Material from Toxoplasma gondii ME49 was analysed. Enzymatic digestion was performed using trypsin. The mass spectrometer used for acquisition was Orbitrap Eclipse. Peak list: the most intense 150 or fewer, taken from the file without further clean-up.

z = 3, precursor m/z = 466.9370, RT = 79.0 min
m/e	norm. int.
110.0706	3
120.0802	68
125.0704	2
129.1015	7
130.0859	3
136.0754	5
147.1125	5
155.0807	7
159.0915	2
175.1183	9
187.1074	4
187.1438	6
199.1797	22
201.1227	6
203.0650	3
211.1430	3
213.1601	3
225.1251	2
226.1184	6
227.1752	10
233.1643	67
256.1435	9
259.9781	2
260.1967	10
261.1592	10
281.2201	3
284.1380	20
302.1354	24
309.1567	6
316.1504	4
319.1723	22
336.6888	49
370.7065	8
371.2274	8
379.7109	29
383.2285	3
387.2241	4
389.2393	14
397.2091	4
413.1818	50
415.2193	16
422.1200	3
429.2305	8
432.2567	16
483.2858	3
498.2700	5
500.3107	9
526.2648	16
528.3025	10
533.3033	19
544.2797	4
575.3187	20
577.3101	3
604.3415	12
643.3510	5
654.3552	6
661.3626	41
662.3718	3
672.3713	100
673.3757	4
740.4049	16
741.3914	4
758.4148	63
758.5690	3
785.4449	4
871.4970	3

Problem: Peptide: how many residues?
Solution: Residues: 14.

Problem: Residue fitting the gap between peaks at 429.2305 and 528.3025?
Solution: The separation is 99.0720, consistent with valine (V) at residue mass 99.0684.

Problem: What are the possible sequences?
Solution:
#1 LLSDVLPGATLGSR (prob. 0.99)

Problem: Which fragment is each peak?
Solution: y1 at 175.1183, y3 at 319.1723, y4 at 432.2567, y5 at 533.3033, y6 at 604.3415, y7 at 661.3626, y8 at 758.4148, y8^2+ at 379.7109, y9 at 871.4970, b2 at 227.1752, b4 at 429.2305, b5 at 528.3025, y8-18 at 740.4049, y8-17 at 741.3914, y8-18^2+ at 370.7065, a2 at 199.1797, a5 at 500.3107, internal-PGA at 226.1184, internal-SDV at 302.1354, internal-LSD at 316.1504, internal-LSDV at 415.2193, y7 13C at 662.3718

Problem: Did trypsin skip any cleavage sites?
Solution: No, none.

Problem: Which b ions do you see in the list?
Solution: b2, b4 and b5.